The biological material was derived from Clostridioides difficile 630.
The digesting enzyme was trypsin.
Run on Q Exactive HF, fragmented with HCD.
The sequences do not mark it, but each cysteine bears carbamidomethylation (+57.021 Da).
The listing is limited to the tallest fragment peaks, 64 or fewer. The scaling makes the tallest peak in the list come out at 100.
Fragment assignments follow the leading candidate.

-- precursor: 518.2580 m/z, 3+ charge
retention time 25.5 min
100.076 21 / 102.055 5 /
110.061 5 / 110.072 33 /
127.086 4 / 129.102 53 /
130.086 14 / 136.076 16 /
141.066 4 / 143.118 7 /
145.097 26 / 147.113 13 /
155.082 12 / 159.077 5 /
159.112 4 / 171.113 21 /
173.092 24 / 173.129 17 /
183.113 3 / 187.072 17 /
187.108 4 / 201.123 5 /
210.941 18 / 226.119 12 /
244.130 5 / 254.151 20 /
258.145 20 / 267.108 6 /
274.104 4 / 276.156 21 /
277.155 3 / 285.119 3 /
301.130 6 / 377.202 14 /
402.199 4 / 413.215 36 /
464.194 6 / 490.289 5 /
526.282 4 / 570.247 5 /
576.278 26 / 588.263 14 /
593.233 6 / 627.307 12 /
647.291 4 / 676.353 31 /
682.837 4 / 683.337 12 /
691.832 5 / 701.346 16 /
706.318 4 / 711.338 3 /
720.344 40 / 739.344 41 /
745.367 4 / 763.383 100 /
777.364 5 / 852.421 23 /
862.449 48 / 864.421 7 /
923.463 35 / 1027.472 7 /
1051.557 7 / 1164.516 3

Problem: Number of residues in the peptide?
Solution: Length: 13 residues.

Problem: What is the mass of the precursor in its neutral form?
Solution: First m/z − 1.00728, then × 3: 1551.752 Da.

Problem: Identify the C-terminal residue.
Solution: Lysine (K).

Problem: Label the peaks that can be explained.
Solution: 102.055 (Imm-E), 110.072 (Imm-H), 129.102 (y1-H2O), 130.086 (y1-NH3), 136.076 (Imm-Y), 143.118 (a2), 147.113 (y1), 159.077 (internal GE-CO), 171.113 (b2), 187.072 (internal GE), 244.130 (internal DK), 258.145 (y2-H2O), 267.108 (internal HE), 274.104 (internal GES), 276.156 (y2), 277.155 (internal IY), 301.130 (internal YH), 402.199 (internal SDKA), 413.215 (y3), 464.194 (internal YYH), 526.282 (y8 2+), 576.278 (y4), 593.233 (internal YYHE), 627.307 (y10 2+), 683.337 (b7-H2O), 691.832 (y11 2+), 701.346 (b7), 711.338 (y12-H2O 2+), 720.344 (y12 2+), 739.344 (y5), 852.421 (y6), 923.463 (y7), 1051.557 (y8)

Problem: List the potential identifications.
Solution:
  LGESDKAIYYHEK | firm
Apparently also in the isolation window: ATVSGELTEK (2+, m/z 517.77): 173.092 (b2), 377.202 (y3), 490.289 (y4), 676.353 (y6), 763.383 (y7), 862.449 (y8)